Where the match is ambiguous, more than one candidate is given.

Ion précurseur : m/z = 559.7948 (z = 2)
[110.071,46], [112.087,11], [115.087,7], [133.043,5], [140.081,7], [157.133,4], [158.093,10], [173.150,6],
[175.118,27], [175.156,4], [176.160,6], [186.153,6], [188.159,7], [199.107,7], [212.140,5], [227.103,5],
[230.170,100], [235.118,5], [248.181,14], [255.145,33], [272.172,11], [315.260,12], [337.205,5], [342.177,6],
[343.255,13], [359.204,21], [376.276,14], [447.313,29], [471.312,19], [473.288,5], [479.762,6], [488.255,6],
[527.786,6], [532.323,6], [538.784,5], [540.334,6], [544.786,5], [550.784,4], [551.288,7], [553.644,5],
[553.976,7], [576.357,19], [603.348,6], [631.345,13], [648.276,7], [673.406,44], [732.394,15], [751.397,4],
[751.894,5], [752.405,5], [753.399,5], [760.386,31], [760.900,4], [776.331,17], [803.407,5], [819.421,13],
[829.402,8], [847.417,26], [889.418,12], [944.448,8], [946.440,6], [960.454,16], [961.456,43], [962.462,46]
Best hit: (+229.16)-LQC(+57.02)ESPR
Posterior probability: 99%
Alternative assignments: nothing close
PTMs: a TMT 6/10/11-plex tag on the N-terminus and carbamidomethylation on C3; Elemental formula: C43[13C]4H80N13[15N]O15S; Precursor error: -0.2 ppm; Backbone bonds with an ion: 6 of 6; Protein: Protein phosphatase 1 regulatory subunit 29 (ELFN2, Q5R3F8); Residues whose order the peaks leave open: none
Identified fragments: 230.170: whole tag; 255.145: y2-NH3; 760.386: b4; 175.118: y1; 847.417: b5; 359.204: y3; 471.312: b2; 776.331: y6; 732.394: a4; 631.345: b3; 819.421: a5; 343.255: b1; 315.260: a1; 272.172: y2; 112.087: R-NH3 immonium; 158.093: y1-NH3; 829.402: b5-H2O; 648.276: y5; 551.288: parent-NH3^2; 603.348: a3; 342.177: y3-NH3; 133.043: C(cam) immonium; 550.784: parent-H2O^2

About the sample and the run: Sample species: Homo sapiens. The study characterizes the vitreous proteome and phosphoproteome of patients with idiopathic epiretinal membrane, compared with patients with idiopathic macular hole as controls, to find fibrosis-related biomarkers and therapeutic targets. Samples were TMT-labelled and pooled, with parallel reaction monitoring used for verification. Conditions of this sample: material: vitreous humor. Digestion enzyme: trypsin. Mass spectrometer Orbitrap Exploris 480, fragmentation HCD.